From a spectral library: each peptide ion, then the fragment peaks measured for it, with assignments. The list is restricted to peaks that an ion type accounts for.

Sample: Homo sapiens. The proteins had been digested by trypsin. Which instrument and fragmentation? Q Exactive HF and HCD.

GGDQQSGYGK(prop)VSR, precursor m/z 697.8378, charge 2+
BEGIN PEAKS
101.072 → 7 Q immonium
115.051 → 7 b2
136.076 → 3 Y immonium
158.093 → 5 y1-NH3
173.056 → 3 int(GD)
175.120 → 14 y1
230.078 → 23 b3
244.094 → 19 int(DQ)
257.125 → 5 int(QQ)
262.152 → 26 y2
301.114 → 3 int(GDQ)
330.143 → 3 a4
340.127 → 5 b4-H2O
341.110 → 6 b4-NH3
358.137 → 19 b4
361.221 → 21 y3
468.186 → 5 b5-H2O
469.171 → 5 b5-NH3
486.196 → 6 b5
510.269 → 3 y9-H2O++
545.345 → 7 y4
573.230 → 3 b6
574.301 → 7 y10-H2O++
602.365 → 45 y5
765.430 → 17 y6
822.450 → 57 y7
891.473 → 4 y8-H2O
909.483 → 100 y8
1019.533 → 5 y9-H2O
1020.519 → 13 y9-NH3
1037.542 → 34 y9
1148.571 → 4 y10-NH3
END PEAKS
Conf.: 90%